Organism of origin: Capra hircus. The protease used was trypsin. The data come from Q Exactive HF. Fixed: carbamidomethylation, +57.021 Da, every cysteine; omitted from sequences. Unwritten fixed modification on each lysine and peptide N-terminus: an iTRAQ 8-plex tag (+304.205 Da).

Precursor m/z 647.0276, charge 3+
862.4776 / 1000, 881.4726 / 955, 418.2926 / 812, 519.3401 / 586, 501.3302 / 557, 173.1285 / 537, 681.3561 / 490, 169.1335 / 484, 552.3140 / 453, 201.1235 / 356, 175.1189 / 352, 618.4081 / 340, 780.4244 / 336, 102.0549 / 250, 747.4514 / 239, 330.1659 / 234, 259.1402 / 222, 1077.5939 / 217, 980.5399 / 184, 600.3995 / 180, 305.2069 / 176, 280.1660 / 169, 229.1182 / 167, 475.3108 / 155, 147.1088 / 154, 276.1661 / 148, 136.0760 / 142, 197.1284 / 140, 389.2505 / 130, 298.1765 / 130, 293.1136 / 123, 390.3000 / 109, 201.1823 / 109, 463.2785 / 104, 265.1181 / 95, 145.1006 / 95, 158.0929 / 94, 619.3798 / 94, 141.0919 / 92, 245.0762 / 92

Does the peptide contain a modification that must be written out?
No modifications to list.

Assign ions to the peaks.
175.1189 is y1 | 276.1661 is y2 | 389.2505 is y3 | 552.3140 is y4 | 681.3561 is y5 | 780.4244 is y6 | 881.4726 is y7 | 980.5399 is y8 | 1077.5939 is y9 | 418.2926 is b1 | 519.3401 is b2 | 618.4081 is b3 | 747.4514 is b4 | 862.4776 is b5 | 158.0929 is y1-NH3 | 259.1402 is y2-NH3 | 501.3302 is b2-H2O | 600.3995 is b3-H2O | 390.3000 is a1 | 169.1335 is internal PV-CO | 173.1285 is internal TV-CO | 197.1284 is internal PV | 201.1235 is internal TV | 229.1182 is internal VE | 245.0762 is internal ED | 265.1181 is internal EY-CO | 280.1660 is internal PVT-H2O | 293.1136 is internal EY | 298.1765 is internal PVT | 330.1659 is internal TVE | 102.0549 is immonium E | 136.0760 is immonium Y

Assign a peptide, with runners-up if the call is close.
{"LTVEDPVTVEYITR": "99%"}

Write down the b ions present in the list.
b1, b2, b3, b4 and b5.